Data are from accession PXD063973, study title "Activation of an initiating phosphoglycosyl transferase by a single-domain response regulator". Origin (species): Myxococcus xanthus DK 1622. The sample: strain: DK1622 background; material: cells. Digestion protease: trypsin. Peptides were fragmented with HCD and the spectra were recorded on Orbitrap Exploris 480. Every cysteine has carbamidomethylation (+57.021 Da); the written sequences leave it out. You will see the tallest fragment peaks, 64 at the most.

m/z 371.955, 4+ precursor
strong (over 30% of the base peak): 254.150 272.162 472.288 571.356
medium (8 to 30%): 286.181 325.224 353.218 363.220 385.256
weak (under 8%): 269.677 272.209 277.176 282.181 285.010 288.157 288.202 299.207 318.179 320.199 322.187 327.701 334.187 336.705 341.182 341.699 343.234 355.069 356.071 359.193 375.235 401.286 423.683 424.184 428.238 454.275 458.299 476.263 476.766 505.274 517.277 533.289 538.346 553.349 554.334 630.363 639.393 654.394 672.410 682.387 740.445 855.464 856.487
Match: AHLPGGPDTTHLLR (very likely, 90%)
Monoisotopic mass: 1483.7896 Da
Bond coverage: 9 of 13
From protein: Aspartate carbamoyltransferase catalytic subunit (pyrB, Q1D6L9)
Measured neutral mass: 1483.791 Da
Residues the ladder does not order: A1-L3, P4-G5, L13-R14
Peaks accounted for:
269.677 → y4^2
288.202 → y2
318.179 → y8^3
320.199 → y5^2
322.187 → b3
401.286 → y3
428.238 → y7^2
476.263 → b5
476.766 → y8^2
505.274 → y9^2
533.289 → b6
538.346 → y4
639.393 → y5
740.445 → y6
855.464 → y7